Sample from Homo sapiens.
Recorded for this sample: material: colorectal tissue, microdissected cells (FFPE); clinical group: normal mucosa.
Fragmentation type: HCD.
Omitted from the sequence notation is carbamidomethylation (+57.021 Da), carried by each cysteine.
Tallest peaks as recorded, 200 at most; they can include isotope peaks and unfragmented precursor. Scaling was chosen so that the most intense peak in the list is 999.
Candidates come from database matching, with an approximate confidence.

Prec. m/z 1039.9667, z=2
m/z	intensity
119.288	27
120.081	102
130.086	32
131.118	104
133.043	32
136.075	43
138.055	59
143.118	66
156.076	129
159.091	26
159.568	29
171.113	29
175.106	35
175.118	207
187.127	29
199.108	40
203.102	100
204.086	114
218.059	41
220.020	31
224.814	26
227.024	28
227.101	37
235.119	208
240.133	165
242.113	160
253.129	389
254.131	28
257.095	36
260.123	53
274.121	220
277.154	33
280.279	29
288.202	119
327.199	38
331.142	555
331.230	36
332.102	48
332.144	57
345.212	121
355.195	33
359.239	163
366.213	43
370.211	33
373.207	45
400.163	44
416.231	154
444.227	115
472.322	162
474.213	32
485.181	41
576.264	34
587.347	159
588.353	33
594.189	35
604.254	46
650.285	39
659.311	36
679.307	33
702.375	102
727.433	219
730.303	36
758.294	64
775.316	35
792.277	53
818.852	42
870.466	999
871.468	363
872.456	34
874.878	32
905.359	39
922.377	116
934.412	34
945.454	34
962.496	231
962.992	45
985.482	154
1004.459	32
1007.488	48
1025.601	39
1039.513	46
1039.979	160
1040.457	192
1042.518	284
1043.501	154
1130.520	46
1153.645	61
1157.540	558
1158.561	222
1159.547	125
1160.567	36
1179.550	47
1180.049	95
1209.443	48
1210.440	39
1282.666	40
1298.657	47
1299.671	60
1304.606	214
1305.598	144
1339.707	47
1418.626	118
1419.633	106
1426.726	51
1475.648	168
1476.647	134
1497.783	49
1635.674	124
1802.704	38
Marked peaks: 175.118: y1 +R, 288.202: y2 +L, 359.239: y3 +A, 472.322: y4 +L, 587.347: y5 +D, 702.375: y6 +D, 870.466: y8 +PA, 985.482: y9 +D, 1042.518: y10 +G, 1157.540: y11 +N[Deamidated], 1304.606: y12 +F, 274.121: b2 +LC, 331.142: b3 +G, 444.227: b4 +L, 604.254: b5 +C, 775.316: b7 +GN, 922.377: b8 +F, 758.294: b7-NH3, 905.359: b8-NH3, 416.231: a4, 576.264: a5, 143.118: internal GL-CO, 171.113: internal GL, 218.059: internal CG, 332.102: internal CGN, 120.081: imm. F, 133.043: imm. C(cam), 332.144: b3 M+1, 588.353: y5 M+1, 871.468: y8 M+1, 1305.598: y12 M+1
Leading candidate: LCGLCGNFN[Deamidated]GDPADDLALR
Assignment confidence: 99%
Not ruled out: n/a
PTMs: deamidation on N9
Source protein: IgGFc-binding protein (FCGBP, Q9Y6R7)
Protein's organism: Homo sapiens